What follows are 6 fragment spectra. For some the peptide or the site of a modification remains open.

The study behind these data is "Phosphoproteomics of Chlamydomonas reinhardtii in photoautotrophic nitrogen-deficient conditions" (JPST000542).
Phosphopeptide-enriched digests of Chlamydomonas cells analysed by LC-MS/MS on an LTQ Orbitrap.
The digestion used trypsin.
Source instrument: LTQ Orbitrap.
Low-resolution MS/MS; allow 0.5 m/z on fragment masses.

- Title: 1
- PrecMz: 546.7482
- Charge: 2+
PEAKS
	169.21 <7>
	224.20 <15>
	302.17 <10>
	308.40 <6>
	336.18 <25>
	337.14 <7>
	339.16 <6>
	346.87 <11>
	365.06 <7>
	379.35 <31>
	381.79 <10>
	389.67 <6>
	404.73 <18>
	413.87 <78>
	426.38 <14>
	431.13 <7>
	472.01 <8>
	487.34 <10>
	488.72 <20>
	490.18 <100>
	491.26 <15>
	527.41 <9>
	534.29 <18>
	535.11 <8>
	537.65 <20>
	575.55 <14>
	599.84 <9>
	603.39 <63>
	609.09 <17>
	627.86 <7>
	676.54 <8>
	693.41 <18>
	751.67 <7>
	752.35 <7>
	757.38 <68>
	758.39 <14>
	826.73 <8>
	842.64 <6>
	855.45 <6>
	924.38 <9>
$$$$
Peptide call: APS(+79.97)PGLPM(+15.99)AR [90%]
PTMs: phosphorylation on S3 and oxidation on M8; Precursor mass error: -1.5 ppm; Order taken from the database: A1-P2, P4-G5, L6-R10
Annotated peaks: 169.21 = b2; 302.17 = y5(2+); 336.18 = b3; 379.35 = y7(2+); 413.87 = y8-H3PO4(2+); 490.18 = y4 or b5; 537.65 = parent-H2O(2+); 603.39 = y5; 757.38 = y7; 758.39 = y7 13C; 924.38 = y8

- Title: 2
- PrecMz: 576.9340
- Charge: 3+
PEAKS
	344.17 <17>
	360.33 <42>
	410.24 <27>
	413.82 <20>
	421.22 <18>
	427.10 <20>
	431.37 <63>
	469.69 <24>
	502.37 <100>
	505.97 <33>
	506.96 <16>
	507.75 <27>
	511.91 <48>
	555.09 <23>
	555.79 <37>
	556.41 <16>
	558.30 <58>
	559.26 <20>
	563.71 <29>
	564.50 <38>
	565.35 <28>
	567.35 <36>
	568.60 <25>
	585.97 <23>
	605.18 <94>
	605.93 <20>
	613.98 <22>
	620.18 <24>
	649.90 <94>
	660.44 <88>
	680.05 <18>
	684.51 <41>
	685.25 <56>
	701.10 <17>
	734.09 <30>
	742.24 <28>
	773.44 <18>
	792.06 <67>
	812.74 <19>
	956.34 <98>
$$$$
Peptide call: TS(+79.97)GM(+15.99)LDPSALSAAANVK [60%]; alternatively T(+79.97)SGM(+15.99)LDPSALSAAANVK [20%]; alternatively TSGM(+15.99)LDPS(+79.97)ALSAAANVK [10%]
Positional isomers that this scan does not fully resolve.
Annotated peaks (best match): 360.33 = y3; 431.37 = y4; 469.69 = b9-H2O(2+); 502.37 = y5; 556.41 = y6-NH3; 649.90 = b13(2+); 660.44 = y7; 685.25 = b14(2+); 701.10 = b6; 742.24 = b15(2+); 773.44 = y8; 792.06 = b16(2+); 956.34 = b9

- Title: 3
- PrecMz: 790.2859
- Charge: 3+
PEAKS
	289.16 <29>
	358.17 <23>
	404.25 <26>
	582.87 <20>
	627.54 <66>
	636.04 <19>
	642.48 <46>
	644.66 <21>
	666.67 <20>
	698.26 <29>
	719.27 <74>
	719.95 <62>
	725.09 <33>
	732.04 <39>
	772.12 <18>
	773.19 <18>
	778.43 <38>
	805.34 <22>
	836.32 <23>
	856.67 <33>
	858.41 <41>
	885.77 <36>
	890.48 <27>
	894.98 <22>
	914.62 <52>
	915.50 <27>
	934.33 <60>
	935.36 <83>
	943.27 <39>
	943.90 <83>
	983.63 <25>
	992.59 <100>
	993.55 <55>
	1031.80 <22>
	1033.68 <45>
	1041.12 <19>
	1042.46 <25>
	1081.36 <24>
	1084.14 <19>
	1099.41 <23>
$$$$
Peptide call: DGNVGVS(+79.97)DKEGDEEDTS(+79.97)ADGGR [70%]; alternatively DGNVGVS(+79.97)DKEGDEEDT(+79.97)SADGGR [20%]
Positional isomers that this scan does not fully resolve.
Annotated peaks (best match): 289.16 = y3; 358.17 = a4; 404.25 = y4; 627.54 = b12(2+); 642.48 = y6; 644.66 = y12(2+); 773.19 = y14(2+); 858.41 = y8; 914.62 = y16(2+); 934.33 = b18-H3PO4(2+) or b9-H2O; 992.59 = y18(2+); 1041.12 = b19(2+); 1081.36 = b10

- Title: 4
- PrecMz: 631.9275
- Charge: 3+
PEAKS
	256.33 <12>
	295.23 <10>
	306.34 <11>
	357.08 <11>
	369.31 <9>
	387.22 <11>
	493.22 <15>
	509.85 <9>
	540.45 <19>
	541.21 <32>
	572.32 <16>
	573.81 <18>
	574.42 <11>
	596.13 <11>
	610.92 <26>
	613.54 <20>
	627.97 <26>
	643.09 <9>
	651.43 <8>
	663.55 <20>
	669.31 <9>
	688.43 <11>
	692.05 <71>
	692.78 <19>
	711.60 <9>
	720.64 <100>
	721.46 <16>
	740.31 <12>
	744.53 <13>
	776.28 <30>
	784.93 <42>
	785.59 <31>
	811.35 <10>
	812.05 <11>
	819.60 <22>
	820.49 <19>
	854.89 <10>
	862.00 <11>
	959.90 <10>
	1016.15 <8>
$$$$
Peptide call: TGS(+79.97)EGGAPM(+15.99)AAGAAYHGHR [55%]; alternatively T(+79.97)GSEGGAPM(+15.99)AAGAAYHGHR [45%]
Positional isomers that this scan does not fully resolve.
Annotated peaks (best match): 295.23 = y2-NH3; 357.08 = b4-H3PO4; 369.31 = y3; 493.22 = b12-H3PO4(2+); 541.21 = a6 or b18-H3PO4(3+); 613.54 = b14(2+); 627.97 = y12(2+); 663.55 = y13(2+); 669.31 = y5; 692.05 = y14(2+); 720.64 = y15(2+); 740.31 = y6; 784.93 = y16(2+); 811.35 = y7; 819.60 = y17-H3PO4(2+)

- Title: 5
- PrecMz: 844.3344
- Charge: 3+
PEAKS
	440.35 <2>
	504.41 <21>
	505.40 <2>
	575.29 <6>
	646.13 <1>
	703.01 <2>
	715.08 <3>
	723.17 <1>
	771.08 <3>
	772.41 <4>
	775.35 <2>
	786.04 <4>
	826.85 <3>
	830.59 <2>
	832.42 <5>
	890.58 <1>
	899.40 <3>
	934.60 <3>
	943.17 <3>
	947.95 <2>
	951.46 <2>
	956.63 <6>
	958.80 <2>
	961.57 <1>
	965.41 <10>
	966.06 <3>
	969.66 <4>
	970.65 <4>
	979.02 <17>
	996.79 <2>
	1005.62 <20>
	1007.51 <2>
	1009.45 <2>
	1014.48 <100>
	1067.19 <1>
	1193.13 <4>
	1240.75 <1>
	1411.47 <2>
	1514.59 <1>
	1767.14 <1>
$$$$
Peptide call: QGAAADTGGTAS(+79.97)DGNGDDDEAAPLM(+15.99)K [65%]; alternatively QGAAADTGGT(+79.97)ASDGNGDDDEAAPLM(+15.99)K [20%]; alternatively QGAAADT(+79.97)GGTASDGNGDDDEAAPLM(+15.99)K [10%]
Positional isomers that this scan does not fully resolve.
Annotated peaks (best match): 504.41 = y4; 505.40 = y4 13C; 575.29 = y5; 715.08 = b17-H3PO4(2+); 772.41 = b18-H3PO4(2+); 775.35 = y7; 934.60 = b20-H2O(2+); 965.41 = b22-H3PO4(2+); 979.02 = b21(2+); 1005.62 = y9 or b22-H2O(2+); 1009.45 = y20(2+); 1014.48 = b22(2+); 1411.47 = b16

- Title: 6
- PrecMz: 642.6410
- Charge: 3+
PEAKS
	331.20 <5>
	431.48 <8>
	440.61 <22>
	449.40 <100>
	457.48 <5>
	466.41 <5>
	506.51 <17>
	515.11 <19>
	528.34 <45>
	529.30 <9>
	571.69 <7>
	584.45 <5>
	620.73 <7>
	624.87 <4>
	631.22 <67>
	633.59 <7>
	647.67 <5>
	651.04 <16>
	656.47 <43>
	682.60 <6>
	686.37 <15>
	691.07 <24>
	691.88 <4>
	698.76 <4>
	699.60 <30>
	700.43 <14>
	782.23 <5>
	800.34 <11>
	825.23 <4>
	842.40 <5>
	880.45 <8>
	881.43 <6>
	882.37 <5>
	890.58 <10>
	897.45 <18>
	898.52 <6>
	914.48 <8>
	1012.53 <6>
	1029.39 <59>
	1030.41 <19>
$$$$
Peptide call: RLS(+79.97)YVTNDPNASPGNLK [55%]; alternatively RLSYVT(+79.97)NDPNASPGNLK [25%]; alternatively RLSY(+79.97)VTNDPNASPGNLK [15%]
Positional isomers that this scan does not fully resolve.
Annotated peaks (best match): 449.40 = y9(2+); 466.41 = b8-H3PO4(2+); 506.51 = b8-H2O(2+) or y10(2+); 515.11 = b8(2+) or b9-H3PO4(2+); 528.34 = y5; 529.30 = y5 13C; 571.69 = b10-H3PO4(2+); 620.73 = b10(2+); 651.04 = b12-H3PO4(2+); 656.47 = b11(2+); 686.37 = y7; 691.07 = b12-H2O(2+); 699.60 = b13-H3PO4(2+) or b12(2+); 800.34 = b6 or y8; 880.45 = y9-NH3; 890.58 = b16(2+); 897.45 = y9; 898.52 = y9 13C; 914.48 = b7; 1012.53 = y10; 1029.39 = b8; 1030.41 = b8 13C